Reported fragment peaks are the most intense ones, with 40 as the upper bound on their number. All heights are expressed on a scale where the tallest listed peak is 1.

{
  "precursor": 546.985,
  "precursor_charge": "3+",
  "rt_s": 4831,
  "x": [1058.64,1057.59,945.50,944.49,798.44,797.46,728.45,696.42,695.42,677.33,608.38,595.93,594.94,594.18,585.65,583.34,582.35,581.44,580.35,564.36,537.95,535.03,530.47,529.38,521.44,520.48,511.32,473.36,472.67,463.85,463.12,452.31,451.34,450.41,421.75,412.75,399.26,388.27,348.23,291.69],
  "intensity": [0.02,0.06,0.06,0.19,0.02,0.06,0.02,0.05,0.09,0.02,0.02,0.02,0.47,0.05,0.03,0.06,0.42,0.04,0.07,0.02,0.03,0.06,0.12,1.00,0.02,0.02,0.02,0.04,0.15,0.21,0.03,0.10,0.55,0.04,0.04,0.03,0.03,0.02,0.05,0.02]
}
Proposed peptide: [+304.2071]-FLYSELMK[+304.2071] (firm)
PTMs: a TMTpro tag on the N-terminus and a TMTpro tag on K8 | Chemical formula: C65[13C]14H125N11[15N]4O19S | Monoisotopic mass: 1637.9348 Da | Intensity explained: 83% | Cleavages seen: 6 of 7 | Protein's organism: Homo sapiens
Fragment assignments:
- y2++, 291.69
- y3++, 348.23
- b4-H2O++, 399.26
- y4++, 412.75
- y1, 451.34
- b5-H2O++, 463.85
- b5++, 472.67
- b6++, 529.38
- y6++, 537.95
- y2-H2O, 564.36
- y2, 582.35
- y2 isotope, 583.34
- b7++, 594.94
- y3, 695.42
- y3 isotope, 696.42
- b3, 728.45
- b4-H2O, 797.46
- b4-H2O isotope, 798.44
- b5, 944.49
- b5 isotope, 945.50
- b6, 1057.59
- b6 isotope, 1058.64

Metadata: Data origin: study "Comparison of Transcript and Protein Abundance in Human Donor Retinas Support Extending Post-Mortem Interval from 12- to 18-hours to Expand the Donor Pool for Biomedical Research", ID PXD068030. The sample was prepared from Homo sapiens. Conditions of this sample: material: retina (macular punch inferior to fovea); mixed in multiplex: post-mortem interval 12 h and 18 h, 7 donors; fraction: high pH fraction 33% acetonitrile. Proteins were subjected to digestion with trypsin. The spectra come from Orbitrap Eclipse, and fragmentation was by CID. Low-resolution MS/MS; allow 0.5 m/z on fragment masses.